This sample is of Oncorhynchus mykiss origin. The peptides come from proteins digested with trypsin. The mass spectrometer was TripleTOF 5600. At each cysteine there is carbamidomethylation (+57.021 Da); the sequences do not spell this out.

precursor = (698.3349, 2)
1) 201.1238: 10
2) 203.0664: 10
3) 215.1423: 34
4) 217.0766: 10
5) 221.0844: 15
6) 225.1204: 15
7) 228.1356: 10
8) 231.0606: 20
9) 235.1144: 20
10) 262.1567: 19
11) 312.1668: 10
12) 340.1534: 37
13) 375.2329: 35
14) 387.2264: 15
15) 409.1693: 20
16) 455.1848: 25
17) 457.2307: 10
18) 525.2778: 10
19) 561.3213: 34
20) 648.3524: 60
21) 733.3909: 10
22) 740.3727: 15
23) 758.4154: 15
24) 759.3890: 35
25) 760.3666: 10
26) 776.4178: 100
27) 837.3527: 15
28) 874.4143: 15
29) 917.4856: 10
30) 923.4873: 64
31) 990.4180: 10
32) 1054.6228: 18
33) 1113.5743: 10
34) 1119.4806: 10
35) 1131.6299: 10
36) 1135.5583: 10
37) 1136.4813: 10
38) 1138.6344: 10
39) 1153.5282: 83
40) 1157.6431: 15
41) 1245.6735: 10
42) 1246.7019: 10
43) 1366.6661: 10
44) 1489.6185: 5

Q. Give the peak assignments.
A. int(LS) at 201.1238 | a2+ at 215.1423 | b2-H2O+ at 225.1204 | y2+ at 262.1567 | b3-H2O+ at 340.1534 | y3+ at 375.2329 | b4-H2O+ at 455.1848 | y4+ at 561.3213 | y5+ at 648.3524 | y6-H2O+ at 758.4154 | y6-NH3+ at 759.3890 | y6+ at 776.4178 | y7+ at 923.4873 | y9-NH3+ at 1136.4813 | y9+ at 1153.5282

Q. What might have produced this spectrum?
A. ELDDFQSWLSR (almost certain, 99%)

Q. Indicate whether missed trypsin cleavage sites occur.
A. None.

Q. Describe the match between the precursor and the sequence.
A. Since the calculated m/z is 698.3306, the error works out to +6.2 ppm.

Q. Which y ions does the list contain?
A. y2, y3, y4, y5, y6, y7 and y9.

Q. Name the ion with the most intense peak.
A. Identity of m/z 776.4178: y6+ - the last 6 residues (QSWLSR), charge 1+.